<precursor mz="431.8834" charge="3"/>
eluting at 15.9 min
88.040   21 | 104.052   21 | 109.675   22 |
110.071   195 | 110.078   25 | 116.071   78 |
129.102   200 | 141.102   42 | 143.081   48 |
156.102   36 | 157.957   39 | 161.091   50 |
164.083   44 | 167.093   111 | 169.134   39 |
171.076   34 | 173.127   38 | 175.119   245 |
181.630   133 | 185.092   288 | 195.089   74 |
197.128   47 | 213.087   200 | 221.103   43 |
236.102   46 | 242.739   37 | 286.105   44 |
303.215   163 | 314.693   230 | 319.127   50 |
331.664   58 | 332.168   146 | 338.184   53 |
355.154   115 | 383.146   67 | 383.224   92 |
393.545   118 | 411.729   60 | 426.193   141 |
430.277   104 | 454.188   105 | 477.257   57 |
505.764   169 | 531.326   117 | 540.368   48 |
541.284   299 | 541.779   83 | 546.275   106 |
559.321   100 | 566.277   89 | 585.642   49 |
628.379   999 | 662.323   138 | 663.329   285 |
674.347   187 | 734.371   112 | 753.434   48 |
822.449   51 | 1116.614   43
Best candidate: DPAGMGHPVEKR [99%]
Formula: C54H88N18O17S; Precursor mass error: -0.9 ppm; Measured neutral mass: 1292.628 Da; Stretches of unproven order: V9-E10
Matched peaks: y5 (628.379), y10 2+ (541.284), a2 (185.092), y1 (175.119), y5 2+ (314.693), b2 (213.087), Imm-H (110.071), y9 2+ (505.764), y2 (303.215), y11 3+ (393.545), y4 (531.326), internal GH-CO (167.093), y6 2+ (383.224), internal GH (195.089), y7 2+ (411.729), y8 2+ (477.257), internal PV (197.128), internal PV-CO (169.134), a1 (88.040), Imm-M (104.052)

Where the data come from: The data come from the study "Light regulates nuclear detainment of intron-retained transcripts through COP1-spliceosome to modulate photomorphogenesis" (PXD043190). Biological source: Arabidopsis thaliana. Cleavage enzyme: trypsin. For these measurements the instrument was Orbitrap Fusion and fragmentation was done by HCD.